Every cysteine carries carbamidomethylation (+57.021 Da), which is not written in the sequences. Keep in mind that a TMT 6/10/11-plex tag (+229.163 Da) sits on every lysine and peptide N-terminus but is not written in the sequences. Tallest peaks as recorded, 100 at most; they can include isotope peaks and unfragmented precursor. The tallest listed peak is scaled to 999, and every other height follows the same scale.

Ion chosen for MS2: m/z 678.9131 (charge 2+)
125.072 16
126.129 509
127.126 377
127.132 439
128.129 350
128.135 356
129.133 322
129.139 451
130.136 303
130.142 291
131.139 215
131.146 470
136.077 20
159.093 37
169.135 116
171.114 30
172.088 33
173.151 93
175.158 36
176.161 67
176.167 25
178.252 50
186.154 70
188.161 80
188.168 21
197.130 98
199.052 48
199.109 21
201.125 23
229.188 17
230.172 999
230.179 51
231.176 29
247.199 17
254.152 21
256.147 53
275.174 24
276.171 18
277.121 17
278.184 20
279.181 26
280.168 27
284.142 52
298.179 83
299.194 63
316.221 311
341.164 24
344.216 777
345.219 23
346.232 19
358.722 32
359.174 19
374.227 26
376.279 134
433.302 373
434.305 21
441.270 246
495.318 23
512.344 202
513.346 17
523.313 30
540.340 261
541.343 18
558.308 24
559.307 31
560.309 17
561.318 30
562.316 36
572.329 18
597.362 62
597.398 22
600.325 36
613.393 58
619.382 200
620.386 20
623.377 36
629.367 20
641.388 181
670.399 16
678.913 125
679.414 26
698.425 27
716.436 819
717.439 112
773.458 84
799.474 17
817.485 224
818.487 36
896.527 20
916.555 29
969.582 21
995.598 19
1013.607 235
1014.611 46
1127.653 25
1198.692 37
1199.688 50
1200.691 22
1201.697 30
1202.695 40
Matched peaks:
376.28,y1 +K
433.30,y2 +G
619.38,y3 +W
716.44,y4 +P
358.72,y4++
817.49,y5 +T
916.56,y6 +V
1013.61,y7 +P
344.22,b1 +N
441.27,b2 +P
540.34,b3 +V
641.39,b4 +T
698.43,y4-H2O
799.47,y5-H2O
995.60,y7-H2O
523.31,b3-NH3
623.38,b4-H2O
316.22,a1
512.34,a3
613.39,a4
670.40,precursor-NH3++
678.91,precursor++
169.14,int(PV-CO)
171.11,int(TP-CO)
197.13,int(PV)
199.11,int(TP)
201.13,int(VT)
256.15,int(PW-CO)
280.17,int(PVT-H2O)
284.14,int(PW)
298.18,int(PVT)
341.16,int(PWG)
159.09,imm. W
230.17,whole tag
126.13,reporter
127.13,reporter
127.13,reporter
128.13,reporter
128.14,reporter
129.13,reporter
129.14,reporter
130.14,reporter
130.14,reporter
131.14,reporter
131.15,reporter
231.18,whole tag 13C
345.22,b1 13C
434.31,y2 13C
513.35,a3 13C
541.34,b3 13C
620.39,y3 13C
679.41,precursor++ 13C
717.44,y4 13C
818.49,y5 13C
1014.61,y7 13C
ID: NPVTPWGK [secure, 99%]
Modified residues: only the fixed ones
Elemental formula: C58[13C]8H103N13[15N]2O15
Error: +11.0 ppm
Cleavages seen: 7 of 7
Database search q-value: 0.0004
Order not shown by the fragments: none

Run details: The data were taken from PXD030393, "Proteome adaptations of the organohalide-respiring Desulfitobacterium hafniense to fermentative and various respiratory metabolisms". Source organism: Desulfitobacterium hafniense DCB-2. Conditions of this sample: strain: DCB-2; material: cells; extract: OFF-Gel peptide fraction; fraction: 12. Proteins were digested with trypsin. Instrument = Orbitrap Fusion Lumos; fragmentation = HCD.